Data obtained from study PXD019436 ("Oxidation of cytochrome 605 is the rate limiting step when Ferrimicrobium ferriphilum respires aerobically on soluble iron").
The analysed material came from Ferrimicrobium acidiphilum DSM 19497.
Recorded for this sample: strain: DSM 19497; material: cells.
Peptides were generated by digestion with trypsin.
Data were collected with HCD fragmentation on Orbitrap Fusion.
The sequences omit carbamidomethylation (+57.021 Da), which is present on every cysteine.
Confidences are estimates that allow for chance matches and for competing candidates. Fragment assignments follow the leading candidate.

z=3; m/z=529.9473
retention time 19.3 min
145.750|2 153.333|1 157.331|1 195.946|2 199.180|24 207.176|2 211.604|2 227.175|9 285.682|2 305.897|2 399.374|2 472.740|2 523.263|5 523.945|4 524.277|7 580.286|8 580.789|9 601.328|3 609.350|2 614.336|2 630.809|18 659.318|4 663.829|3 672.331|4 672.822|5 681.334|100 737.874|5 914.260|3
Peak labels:
681.334  y12++
199.180  a2
630.809  y11++
580.789  y10++ isotope
227.175  b2
580.286  y10++
524.277  precursor-H2O+++ isotope
737.874  y13++
672.822  y12-NH3++
523.263  y9++
672.331  y12-H2O++
523.945  precursor-H2O+++
609.350  y5-NH3
472.740  y8++
Peptide matches:
- LITTNTSCAPTRPR (prob. 90%)
Molecular formula: C65H114N22O22S
Mass error: +0.1 ppm
Cleavages seen: 6 of 13
Protein's organism: Ferrimicrobium acidiphilum